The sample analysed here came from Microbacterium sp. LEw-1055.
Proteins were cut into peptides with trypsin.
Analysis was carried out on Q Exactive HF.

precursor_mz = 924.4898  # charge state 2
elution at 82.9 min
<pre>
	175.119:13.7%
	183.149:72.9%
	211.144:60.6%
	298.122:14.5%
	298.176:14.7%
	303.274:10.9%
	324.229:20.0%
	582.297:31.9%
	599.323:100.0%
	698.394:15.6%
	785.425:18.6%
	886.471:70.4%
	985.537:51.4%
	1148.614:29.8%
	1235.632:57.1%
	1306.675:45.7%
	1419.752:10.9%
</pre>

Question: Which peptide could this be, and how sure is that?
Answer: MSPLLASYVTSVPAQQR, 0.99

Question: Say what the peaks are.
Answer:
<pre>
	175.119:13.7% y1
	183.149:72.9% PL-CO internal
	211.144:60.6% PL internal
	298.122:14.5% b3-H2O
	298.176:14.7% SPL internal
	303.274:10.9% ?
	324.229:20.0% PLL internal
	582.297:31.9% y5-NH3
	599.323:100.0% y5
	698.394:15.6% y6
	785.425:18.6% y7
	886.471:70.4% y8
	985.537:51.4% y9
	1148.614:29.8% y10
	1235.632:57.1% y11
	1306.675:45.7% y12
	1419.752:10.9% y13
</pre>

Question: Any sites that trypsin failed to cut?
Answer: No, none.

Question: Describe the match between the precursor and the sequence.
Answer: Since the calculated m/z is 924.4878, the error works out to +2.1 ppm.

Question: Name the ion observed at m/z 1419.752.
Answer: That's y13 at m/z 1419.752, in other words the last 13 residues (LASYVTSVPAQQR), charge 1+.

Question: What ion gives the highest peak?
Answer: m/z 599.323 is due to y5, that is, the last 5 residues (PAQQR), charge 1+.